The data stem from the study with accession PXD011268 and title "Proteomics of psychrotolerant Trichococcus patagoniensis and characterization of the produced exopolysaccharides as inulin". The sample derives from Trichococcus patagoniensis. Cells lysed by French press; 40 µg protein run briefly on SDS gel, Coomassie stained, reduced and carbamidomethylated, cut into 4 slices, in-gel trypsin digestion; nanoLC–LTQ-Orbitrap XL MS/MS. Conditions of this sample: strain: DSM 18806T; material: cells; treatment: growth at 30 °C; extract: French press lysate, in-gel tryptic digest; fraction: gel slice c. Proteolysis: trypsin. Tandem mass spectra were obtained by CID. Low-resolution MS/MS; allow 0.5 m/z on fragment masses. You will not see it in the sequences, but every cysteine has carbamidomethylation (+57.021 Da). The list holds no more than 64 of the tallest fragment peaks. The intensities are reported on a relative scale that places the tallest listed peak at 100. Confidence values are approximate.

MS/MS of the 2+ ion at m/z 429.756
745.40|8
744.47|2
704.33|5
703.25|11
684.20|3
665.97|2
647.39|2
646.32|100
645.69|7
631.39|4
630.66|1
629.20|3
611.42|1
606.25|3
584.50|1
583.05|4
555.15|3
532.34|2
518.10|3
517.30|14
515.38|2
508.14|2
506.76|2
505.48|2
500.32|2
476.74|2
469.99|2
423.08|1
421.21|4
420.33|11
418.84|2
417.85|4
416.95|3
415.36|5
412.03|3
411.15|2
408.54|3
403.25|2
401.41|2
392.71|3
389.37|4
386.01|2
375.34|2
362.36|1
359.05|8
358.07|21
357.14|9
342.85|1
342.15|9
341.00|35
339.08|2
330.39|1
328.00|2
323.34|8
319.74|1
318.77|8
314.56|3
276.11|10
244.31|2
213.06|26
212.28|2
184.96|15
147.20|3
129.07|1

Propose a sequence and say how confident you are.
- IVEQITR - almost certain, 99%

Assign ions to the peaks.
{"b2": 213.06, "y2": 276.11, "b3": 342.15, "y4": 517.30, "y4 M+1": 518.10, "y5-NH3": 629.20, "y5": 646.32, "y5 M+1": 647.39, "y6": 745.40}

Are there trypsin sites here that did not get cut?
Count: 0.

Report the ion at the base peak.
At m/z 646.32: y5, corresponding to the last 5 residues (EQITR), charge 1+.